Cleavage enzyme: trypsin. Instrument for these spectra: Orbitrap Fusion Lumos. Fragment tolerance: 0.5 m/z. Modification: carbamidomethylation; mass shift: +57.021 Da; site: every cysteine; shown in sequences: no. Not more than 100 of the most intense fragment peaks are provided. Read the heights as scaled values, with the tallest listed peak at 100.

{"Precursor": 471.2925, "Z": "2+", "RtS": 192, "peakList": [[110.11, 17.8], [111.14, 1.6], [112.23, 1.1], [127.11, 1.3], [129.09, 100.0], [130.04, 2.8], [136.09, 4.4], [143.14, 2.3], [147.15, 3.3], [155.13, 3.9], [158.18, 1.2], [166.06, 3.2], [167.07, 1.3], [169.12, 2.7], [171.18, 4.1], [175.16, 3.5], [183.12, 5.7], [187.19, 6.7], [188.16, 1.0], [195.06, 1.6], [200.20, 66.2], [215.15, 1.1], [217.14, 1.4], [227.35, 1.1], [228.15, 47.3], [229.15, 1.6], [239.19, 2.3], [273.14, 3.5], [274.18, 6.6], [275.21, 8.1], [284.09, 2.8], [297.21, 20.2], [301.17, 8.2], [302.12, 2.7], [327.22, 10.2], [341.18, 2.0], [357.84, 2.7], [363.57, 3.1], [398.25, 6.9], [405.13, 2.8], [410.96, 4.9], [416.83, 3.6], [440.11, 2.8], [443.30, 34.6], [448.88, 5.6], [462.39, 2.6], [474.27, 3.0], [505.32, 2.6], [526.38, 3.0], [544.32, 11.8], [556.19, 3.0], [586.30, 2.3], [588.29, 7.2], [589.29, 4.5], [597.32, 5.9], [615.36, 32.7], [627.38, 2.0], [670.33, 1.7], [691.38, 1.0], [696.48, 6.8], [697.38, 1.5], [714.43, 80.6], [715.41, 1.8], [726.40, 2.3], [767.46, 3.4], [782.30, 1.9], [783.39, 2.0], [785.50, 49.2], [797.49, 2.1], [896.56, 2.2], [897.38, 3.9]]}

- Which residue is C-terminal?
  Residue: lysine (K).

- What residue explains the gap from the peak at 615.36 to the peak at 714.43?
  Spacing 99.07 -> valine (V), residue mass 99.07.

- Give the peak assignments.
  y1-H2O 129.09, y1 147.15, a2 200.20, b2 228.15, y3 301.17, b3 327.22, y4-NH3 341.18, y7^2 357.84, y6-H2O 597.32, y6 615.36, y7-H2O 696.48, y7 714.43, y7 M+1 715.41, a8 767.46

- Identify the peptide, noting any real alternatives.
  {"KVVKEGGPK": "probable, 95%"}